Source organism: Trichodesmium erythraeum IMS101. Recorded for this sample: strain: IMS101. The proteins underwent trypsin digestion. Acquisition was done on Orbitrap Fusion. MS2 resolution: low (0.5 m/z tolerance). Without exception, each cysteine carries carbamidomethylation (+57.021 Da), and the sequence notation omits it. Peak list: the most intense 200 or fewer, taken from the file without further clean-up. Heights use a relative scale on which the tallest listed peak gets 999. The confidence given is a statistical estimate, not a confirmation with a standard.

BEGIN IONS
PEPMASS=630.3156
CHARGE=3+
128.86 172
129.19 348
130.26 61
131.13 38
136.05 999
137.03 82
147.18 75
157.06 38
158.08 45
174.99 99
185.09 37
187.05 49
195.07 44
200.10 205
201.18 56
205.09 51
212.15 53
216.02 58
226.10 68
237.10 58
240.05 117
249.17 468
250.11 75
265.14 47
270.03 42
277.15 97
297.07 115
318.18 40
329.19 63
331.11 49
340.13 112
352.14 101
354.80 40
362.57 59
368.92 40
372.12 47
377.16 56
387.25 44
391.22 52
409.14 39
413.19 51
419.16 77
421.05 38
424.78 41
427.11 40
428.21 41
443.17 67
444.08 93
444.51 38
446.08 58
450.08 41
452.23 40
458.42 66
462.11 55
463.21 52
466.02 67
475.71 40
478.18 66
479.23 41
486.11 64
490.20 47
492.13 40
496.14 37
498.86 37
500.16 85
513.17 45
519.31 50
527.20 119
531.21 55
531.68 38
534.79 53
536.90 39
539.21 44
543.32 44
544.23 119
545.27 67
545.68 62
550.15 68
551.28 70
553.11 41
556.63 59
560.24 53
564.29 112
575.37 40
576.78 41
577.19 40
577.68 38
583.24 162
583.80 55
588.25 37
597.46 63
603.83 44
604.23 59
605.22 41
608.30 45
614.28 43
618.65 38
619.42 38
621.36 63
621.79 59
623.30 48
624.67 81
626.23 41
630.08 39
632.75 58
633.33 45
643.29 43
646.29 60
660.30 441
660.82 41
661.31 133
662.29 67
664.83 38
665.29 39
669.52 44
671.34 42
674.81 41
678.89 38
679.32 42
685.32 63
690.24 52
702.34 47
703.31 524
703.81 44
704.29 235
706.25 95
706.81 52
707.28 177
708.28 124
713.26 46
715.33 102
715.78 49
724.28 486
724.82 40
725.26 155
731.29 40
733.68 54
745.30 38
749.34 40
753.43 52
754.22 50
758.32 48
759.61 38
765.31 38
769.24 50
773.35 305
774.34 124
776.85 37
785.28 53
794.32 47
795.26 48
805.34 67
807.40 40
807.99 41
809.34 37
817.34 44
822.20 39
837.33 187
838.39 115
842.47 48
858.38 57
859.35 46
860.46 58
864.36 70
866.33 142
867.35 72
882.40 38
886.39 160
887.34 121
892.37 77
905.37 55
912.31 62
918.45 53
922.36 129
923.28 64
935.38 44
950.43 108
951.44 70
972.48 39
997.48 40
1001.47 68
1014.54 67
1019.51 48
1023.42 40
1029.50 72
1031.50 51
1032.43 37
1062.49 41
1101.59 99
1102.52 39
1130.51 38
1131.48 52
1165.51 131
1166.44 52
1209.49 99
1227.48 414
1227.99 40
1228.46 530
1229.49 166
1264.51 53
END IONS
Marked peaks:
* 136.05 = imm Y
* 703.31 = y6
* 249.17 = a2
* 1227.48 = y10
* 129.19 = y1-H2O
* 866.33 = y7
* 352.14 = y6++
* 1209.49 = y10-H2O
* 277.15 = b2
* 706.25 = b12++
* 1029.50 = y8
* 867.35 = y7 13C
* 478.18 = y4
* 860.46 = b8
* 377.16 = y3
* 1023.42 = b9
* 1130.51 = y9
ID: YLGEAKPTYYPQTTEK
Match probability: 99%
Close rivals: n/a
Elemental formula: C87H129N19O28
Intensity explained: 22%
Backbone bonds with an ion: 8 of 15
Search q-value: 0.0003
Neutral mass: 1887.925 Da
Order not shown by the fragments: Y1-L2, G3-K6, P11-Q12, T14-K16